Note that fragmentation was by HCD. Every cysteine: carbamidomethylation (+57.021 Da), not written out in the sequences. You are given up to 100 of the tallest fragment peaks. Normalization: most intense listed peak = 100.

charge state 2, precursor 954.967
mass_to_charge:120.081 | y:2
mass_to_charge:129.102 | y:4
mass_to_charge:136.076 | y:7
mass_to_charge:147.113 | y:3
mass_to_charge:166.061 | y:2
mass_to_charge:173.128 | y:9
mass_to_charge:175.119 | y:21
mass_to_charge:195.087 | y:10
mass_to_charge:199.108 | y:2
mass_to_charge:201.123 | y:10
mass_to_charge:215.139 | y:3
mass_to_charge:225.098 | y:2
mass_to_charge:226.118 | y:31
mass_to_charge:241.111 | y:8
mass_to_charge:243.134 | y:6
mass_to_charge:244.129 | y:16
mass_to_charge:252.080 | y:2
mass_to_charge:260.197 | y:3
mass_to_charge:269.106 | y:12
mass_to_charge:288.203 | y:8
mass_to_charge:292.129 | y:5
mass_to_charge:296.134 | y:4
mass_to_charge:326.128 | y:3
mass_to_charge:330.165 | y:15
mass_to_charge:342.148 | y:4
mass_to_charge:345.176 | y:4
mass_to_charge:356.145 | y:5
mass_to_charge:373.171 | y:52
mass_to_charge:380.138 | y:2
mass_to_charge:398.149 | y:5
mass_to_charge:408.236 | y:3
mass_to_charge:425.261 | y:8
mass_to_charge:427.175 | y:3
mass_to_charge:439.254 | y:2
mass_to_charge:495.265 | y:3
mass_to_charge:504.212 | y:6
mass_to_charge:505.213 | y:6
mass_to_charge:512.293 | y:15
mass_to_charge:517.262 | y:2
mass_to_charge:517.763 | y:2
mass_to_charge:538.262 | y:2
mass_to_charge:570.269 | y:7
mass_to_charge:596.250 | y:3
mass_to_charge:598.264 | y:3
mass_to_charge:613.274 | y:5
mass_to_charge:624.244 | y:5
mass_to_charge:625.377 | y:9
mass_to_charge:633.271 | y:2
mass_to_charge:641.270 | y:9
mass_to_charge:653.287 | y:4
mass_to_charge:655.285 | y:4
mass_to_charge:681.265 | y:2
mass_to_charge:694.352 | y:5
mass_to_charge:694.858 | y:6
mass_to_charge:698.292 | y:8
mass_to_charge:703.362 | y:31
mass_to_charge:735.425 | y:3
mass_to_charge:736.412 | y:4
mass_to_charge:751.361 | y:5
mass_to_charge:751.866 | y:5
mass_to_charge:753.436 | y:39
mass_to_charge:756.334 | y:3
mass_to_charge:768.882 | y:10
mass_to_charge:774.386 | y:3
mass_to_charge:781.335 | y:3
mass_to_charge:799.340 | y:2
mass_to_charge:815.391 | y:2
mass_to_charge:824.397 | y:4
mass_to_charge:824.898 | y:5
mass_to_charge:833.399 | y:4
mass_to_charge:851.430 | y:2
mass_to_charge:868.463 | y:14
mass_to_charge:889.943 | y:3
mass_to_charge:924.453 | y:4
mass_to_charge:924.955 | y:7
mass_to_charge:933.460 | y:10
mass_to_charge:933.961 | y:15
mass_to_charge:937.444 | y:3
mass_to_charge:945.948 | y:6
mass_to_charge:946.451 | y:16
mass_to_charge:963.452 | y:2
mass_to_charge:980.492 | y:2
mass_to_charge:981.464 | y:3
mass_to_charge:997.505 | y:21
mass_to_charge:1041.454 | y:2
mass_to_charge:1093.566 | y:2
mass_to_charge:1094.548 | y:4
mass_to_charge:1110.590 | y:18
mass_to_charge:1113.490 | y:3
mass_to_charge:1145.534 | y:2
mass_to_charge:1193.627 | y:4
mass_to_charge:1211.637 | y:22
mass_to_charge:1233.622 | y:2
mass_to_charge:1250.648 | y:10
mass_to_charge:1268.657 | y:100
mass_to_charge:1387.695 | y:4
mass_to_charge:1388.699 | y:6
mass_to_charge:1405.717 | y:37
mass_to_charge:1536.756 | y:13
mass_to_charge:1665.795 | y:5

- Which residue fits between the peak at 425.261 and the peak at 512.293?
  The distance between the peaks is 87.032, which fits the residue mass of serine (S), 87.032.

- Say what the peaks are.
  internal-LS-CO = 173.128 | y1 = 175.119 | internal-HG = 195.087 | internal-LS = 201.123 | internal-TL = 215.139 | internal-SH = 225.098 | b2-H2O = 226.118 | internal-MH-CO = 241.111 | internal-IE = 243.134 | b2 = 244.129 | internal-MH = 269.106 | y2 = 288.203 | internal-HGT = 296.134 | internal-MHG = 326.128 | a3 = 345.176 | b3 = 373.171 | internal-EMH-H2O = 380.138 | internal-EMH = 398.149 | y3-NH3 = 408.236 | y3 = 425.261 | internal-MHGT = 427.175 | y4-NH3 = 495.265 | b4 = 504.212 | y4 = 512.293 | a5 = 613.274 | y5 = 625.377 | b5 = 641.270 | y12-H2O++ = 694.352 | y12-H2O++ M+1 = 694.858 | b6 = 698.292 | y12++ = 703.362 | y6-H2O = 735.425 | y6-NH3 = 736.412 | y6 = 753.436 | y13++ = 768.882 | b7-H2O = 781.335 | b7 = 799.340 | y14-H2O++ = 824.397 | y14-H2O++ M+1 = 824.898 | y14++ = 833.399 | y7-NH3 = 851.430 | y7 = 868.463 | y15++ = 889.943 | parent-NH3++ = 946.451 | y8 = 997.505 | y9-NH3 = 1093.566 | y9 = 1110.590 | y10-H2O = 1193.627 | y10 = 1211.637 | y11-H2O = 1250.648 | y11 = 1268.657 | y12-H2O = 1387.695 | y12-NH3 = 1388.699 | y12 = 1405.717 | y13 = 1536.756 | y14 = 1665.795

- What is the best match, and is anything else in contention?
  [Carbamyl]-SIEMHGTLEDQLSHLR (confidence 99%)